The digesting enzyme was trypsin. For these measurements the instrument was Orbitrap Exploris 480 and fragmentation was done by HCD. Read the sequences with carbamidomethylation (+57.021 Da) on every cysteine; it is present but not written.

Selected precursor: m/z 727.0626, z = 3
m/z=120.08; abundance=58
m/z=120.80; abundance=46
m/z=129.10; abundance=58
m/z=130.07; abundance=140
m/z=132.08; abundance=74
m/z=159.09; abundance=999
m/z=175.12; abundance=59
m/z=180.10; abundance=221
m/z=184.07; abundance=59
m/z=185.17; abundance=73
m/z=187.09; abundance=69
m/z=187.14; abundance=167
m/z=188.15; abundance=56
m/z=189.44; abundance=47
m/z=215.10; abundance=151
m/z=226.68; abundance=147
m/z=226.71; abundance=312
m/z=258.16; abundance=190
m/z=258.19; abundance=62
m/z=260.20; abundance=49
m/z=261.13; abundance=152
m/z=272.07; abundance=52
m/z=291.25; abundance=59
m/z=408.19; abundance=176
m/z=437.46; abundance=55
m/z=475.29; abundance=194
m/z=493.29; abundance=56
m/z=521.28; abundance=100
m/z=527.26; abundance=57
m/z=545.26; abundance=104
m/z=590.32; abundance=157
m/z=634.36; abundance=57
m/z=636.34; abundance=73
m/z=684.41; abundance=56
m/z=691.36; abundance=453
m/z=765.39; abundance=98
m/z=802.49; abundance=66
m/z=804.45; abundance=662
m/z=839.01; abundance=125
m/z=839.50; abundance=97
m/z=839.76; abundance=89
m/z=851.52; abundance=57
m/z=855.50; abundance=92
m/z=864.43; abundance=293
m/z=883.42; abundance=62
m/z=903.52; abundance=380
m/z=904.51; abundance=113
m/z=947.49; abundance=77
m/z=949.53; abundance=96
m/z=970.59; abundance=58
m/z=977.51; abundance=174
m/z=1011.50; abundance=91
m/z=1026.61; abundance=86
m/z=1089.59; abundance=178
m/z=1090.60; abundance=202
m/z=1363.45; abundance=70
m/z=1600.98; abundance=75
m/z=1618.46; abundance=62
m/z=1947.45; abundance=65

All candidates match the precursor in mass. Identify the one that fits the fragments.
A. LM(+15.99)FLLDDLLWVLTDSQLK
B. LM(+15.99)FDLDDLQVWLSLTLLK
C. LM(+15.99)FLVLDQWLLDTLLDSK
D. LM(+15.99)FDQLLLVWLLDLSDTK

Which one? A, LM(+15.99)FLLDDLLWVLTDSQLK.

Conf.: 0.99
Peak labels:
260.20: y(2)+
475.29: y(4)+
590.32: y(5)+
691.36: y(6)+
804.45: y(7)+
903.52: y(8)+
1089.59: y(9)+
261.13: b(2)+
408.19: b(3)+
521.28: b(4)+
634.36: b(5)+
864.43: b(7)+
977.51: b(8)+
1090.60: b(9)+
129.10: y(1)-H2O+
120.08: immonium F
159.09: immonium W